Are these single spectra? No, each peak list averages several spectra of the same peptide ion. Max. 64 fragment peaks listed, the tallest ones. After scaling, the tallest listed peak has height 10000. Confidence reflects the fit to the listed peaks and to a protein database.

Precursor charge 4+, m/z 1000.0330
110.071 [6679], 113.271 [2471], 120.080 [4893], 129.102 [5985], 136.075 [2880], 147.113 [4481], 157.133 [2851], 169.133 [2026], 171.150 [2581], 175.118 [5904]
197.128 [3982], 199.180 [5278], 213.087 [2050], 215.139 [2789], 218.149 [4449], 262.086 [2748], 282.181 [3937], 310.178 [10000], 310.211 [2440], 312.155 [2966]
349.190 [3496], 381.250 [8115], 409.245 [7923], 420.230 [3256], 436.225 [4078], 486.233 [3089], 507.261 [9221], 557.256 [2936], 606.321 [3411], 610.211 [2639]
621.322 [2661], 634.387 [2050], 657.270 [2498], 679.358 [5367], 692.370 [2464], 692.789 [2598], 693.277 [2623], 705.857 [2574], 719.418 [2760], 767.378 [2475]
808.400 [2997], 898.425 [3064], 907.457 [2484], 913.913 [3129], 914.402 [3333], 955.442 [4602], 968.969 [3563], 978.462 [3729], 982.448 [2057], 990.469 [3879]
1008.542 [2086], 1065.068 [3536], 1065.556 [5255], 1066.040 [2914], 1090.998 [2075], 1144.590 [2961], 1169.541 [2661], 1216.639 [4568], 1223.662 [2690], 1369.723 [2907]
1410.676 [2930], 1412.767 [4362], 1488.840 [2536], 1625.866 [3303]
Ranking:
1) Q[-17.0265]VVVETAANLHAPVIIAGTPGTFTHAGTEN[+0.9840]LLALVSAMAK: 85%
2) Q[-17.0265]VVVETAAN[+0.9840]LHAPVIIAGTPGTFTHAGTENLLALVSAMAK: 5%
Localization is not certain.
Modifications: cyclisation to pyroglutamate on Q1 and deamidation on N30 | Formula: C179H290N46O55S | Theoretical neutral mass: 3996.1030 Da | Explained intensity: 43% | Cleavages seen: 13 of 39 | Protein: D-tagatose-1,6-bisphosphate aldolase subunit GatY (gatY, P0C8J6) | Residues: 32-71 | Taxon: Escherichia coli | Stretches of unproven order: Q1-V3, E5-L10, H11-A12, P13-V14, I15-A17, G18-T19, P20-A33, L34-V35
Peak annotations, taking the likeliest candidate:
imm. H	110.07
imm. F	120.08
y1-H2O	129.10
y1	147.11
y2	218.15
a3	282.18
b3	310.18
internal-PVI	310.21
y3	349.19
a4	381.25
b4	409.25
y4	420.23
y5	507.26
b6-H2O	621.32
b7-H2O	692.37
y7	719.42
b10	1008.54
y21²⁺	1065.56
y23²⁺	1144.59
b12	1216.64
b14	1412.77

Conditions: Origin (species): Escherichia coli. Acquired with HCD fragmentation.